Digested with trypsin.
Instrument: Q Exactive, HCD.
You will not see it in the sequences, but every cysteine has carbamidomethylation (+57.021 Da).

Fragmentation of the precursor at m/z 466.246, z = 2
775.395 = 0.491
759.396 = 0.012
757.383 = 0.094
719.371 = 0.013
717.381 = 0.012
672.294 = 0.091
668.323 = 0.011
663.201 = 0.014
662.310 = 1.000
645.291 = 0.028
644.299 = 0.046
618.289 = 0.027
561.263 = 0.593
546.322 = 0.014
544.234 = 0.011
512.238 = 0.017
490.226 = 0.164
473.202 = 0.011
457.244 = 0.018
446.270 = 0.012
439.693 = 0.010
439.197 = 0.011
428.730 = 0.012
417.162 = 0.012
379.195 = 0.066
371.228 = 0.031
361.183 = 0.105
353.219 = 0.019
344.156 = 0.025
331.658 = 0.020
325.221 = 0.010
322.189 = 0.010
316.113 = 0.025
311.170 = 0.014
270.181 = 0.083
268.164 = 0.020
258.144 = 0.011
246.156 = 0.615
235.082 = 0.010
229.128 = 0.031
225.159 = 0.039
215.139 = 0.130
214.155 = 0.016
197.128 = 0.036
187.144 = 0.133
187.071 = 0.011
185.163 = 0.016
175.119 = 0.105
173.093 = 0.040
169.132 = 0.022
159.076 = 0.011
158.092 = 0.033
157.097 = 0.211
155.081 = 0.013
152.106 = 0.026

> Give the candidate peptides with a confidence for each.
GVLTAEDAR [secure, 99%]

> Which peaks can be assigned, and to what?
ion	m/z
int. TA-H2O	155.081
b2	157.097
y1-NH3	158.092
int. DA-CO	159.076
int. TA	173.093
y1	175.119
int. DA	187.071
int. LT-CO	187.144
int. LT-H2O	197.128
int. LT	215.139
y2-NH3	229.128
y2	246.156
b3	270.181
int. AED	316.113
y6(2+)	331.658
y3-NH3	344.156
b4-H2O	353.219
y3	361.183
b4	371.228
y7-H2O(2+)	379.195
int. TAED	417.162
y8-H2O(2+)	428.730
p-H2O(2+)	457.244
y4-NH3	473.202
y4	490.226
y5-NH3	544.234
y5	561.263
y6-H2O	644.299
y6	662.310
b7-H2O	668.323
y7	775.395

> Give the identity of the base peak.
The peak at m/z 662.310 is assigned to y6, which represents the last 6 residues (TAEDAR), charge 1+.

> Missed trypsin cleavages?
No missed sites.